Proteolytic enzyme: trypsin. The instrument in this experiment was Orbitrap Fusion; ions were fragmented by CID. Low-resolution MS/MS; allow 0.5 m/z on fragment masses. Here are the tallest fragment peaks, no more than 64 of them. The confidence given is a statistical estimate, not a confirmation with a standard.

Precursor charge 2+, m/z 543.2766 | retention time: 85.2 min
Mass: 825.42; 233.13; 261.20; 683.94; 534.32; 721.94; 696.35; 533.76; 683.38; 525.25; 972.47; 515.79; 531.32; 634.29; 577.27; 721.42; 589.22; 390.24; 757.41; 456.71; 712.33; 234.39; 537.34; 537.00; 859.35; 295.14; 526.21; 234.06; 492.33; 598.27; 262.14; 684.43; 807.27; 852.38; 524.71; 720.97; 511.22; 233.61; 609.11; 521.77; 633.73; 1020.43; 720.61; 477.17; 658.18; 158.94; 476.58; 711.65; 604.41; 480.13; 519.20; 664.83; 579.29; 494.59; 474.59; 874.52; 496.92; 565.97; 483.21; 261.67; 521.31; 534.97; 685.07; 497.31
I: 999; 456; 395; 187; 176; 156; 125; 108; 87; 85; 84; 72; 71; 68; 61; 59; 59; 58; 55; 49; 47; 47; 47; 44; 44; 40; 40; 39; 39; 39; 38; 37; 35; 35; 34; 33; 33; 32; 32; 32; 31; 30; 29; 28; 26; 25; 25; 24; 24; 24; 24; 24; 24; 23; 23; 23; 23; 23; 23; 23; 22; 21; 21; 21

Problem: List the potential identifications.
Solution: LFESDFLSK (99%)

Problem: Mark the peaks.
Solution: 233.13 = a2; 261.20 = b2; 390.24 = b3; 477.17 = b4; 534.32 = precursor-H2O++; 696.35 = y6; 721.42 = b6-H2O; 825.42 = y7; 852.38 = b7; 972.47 = y8

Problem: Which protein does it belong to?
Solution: Cyclic nucleotide-binding domain-containing protein (AB1Y20_019901, A0AB34JVT6), residues 97 to 105.

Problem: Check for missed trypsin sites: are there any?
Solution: No missed sites.

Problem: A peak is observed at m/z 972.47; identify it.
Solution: m/z 972.47 is y8: the last 8 residues (FESDFLSK), charge 1+.